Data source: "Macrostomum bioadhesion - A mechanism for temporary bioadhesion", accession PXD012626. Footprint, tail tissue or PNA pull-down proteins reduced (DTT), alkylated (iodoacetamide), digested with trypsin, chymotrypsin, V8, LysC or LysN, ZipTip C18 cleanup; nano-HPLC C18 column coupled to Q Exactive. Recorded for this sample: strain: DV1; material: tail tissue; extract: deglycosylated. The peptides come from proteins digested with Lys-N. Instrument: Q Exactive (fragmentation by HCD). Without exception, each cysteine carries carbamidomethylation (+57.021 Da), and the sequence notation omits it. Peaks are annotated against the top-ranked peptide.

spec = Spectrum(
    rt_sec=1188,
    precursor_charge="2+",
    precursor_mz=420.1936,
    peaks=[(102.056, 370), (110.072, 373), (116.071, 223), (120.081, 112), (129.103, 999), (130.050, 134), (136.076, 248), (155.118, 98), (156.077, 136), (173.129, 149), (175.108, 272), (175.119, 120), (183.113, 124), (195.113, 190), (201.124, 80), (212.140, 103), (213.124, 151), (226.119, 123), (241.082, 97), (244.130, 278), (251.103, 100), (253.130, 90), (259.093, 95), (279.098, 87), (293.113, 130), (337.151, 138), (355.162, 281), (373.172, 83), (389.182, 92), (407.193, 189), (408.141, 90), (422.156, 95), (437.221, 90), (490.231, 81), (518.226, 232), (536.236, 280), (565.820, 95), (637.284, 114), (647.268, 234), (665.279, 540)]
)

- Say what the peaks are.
  102.056 (imm. E); 136.076 (imm. Y); 175.108 (y2+); 226.119 (b2-H2O+); 244.130 (b2+); 389.182 (b3-H2O+); 407.193 (b3+); 408.141 (int DYE); 422.156 (int YEE); 518.226 (b4-H2O+); 536.236 (b4+); 637.284 (a5+); 647.268 (b5-H2O+); 665.279 (b5+)

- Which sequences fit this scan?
  KDYEEVG (almost certain)

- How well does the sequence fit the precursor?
  The deviation from the calculated m/z of 420.1927 is +2.1 ppm.

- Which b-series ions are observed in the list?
  b2, b3, b4 and b5.

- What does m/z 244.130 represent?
  mz=244.130; ion=b2+; description=the first 2 residues (KD), charge 1+